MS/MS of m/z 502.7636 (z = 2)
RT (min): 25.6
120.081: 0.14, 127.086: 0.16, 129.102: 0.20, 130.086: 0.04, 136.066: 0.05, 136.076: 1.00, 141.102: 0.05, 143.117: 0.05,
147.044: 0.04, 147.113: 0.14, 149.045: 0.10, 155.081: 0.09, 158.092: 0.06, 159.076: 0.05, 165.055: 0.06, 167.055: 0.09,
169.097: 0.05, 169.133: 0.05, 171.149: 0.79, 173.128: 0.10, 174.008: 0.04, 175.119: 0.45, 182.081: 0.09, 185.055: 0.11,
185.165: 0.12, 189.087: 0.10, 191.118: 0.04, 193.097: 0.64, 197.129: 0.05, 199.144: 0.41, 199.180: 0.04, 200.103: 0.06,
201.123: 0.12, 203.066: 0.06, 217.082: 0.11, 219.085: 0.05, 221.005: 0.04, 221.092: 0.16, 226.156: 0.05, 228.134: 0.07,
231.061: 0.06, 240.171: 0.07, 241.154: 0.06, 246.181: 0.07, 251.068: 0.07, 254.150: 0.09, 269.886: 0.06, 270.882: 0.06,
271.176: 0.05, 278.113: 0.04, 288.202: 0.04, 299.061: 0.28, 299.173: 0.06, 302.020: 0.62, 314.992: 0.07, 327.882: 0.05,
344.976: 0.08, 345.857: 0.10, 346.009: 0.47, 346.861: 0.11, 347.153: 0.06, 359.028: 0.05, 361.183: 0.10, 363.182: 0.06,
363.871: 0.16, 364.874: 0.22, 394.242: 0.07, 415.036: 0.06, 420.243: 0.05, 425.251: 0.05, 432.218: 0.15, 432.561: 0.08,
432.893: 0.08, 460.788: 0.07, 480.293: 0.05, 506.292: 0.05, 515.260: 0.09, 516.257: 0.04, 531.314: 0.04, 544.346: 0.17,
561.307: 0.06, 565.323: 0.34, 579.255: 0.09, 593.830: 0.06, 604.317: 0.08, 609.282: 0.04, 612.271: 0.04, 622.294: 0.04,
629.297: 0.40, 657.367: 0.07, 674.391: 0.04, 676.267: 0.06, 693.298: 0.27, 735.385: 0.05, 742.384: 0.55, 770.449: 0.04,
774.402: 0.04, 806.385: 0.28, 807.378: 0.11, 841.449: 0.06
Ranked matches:
1) VVINM[Oxidation]AADR (0.99)
PTMs: oxidation on M5
Protein: Ribonucleoside-diphosphate reductase (nrdA, A0A918Q5F2)
Residues: 695-703
Species: Echinicola pacifica
Order taken from the database: A7-D8
Assignments:
| m/z | ion |
|---|---|
| 175.119 | y1 |
| 361.183 | y3 |
| 432.218 | y4 |
| 579.255 | y5 |
| 693.298 | y6 |
| 347.153 | y6^2+ |
| 806.385 | y7 |
| 199.144 | b2 |
| 158.092 | y1-NH3 |
| 515.260 | y5-CH4SO |
| 629.297 | y6-CH4SO |
| 676.267 | y6-NH3 |
| 742.384 | y7-CH4SO |
| 841.449 | y8-CH4SO |
| 171.149 | a2 |

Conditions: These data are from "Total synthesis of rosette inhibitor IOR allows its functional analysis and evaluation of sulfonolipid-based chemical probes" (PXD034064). Proteins were subjected to digestion with trypsin.